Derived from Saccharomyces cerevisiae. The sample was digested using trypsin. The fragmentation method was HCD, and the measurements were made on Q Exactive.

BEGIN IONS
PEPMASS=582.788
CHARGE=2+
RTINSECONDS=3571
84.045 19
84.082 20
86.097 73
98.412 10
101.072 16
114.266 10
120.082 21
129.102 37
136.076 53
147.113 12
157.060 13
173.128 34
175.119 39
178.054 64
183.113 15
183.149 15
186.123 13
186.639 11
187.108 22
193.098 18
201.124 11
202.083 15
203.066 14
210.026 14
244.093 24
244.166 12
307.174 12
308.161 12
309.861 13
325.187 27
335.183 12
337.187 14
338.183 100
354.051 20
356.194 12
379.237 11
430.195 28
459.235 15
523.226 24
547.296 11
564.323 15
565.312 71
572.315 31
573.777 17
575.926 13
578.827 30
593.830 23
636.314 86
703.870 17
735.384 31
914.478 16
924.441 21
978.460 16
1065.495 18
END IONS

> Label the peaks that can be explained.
{"y1 +R": 175.119, "y4 +NSM[Oxidation]": 523.226, "y5 +L": 636.314, "y6 +V": 735.384, "y8 +DQ": 978.460, "y9 +S": 1065.495, "b2 +VS": 187.108, "b4 +DQ": 430.195, "y4-CH4SO": 459.235, "y5-CH4SO": 572.315, "parent-H2O++": 573.777, "immonium Q-NH3": 84.045, "immonium L/I": 86.097, "immonium Q": 101.072}

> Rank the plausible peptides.
VSDQVLNSM[Oxidation]R (firm)

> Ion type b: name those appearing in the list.
b2 and b4.

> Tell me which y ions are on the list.
y1, y4, y5, y6, y8 and y9.

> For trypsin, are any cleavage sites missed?
None.

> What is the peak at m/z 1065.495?
m/z 1065.495 is identified as y9, representing the last 9 residues (SDQVLNSMR), charge 1+.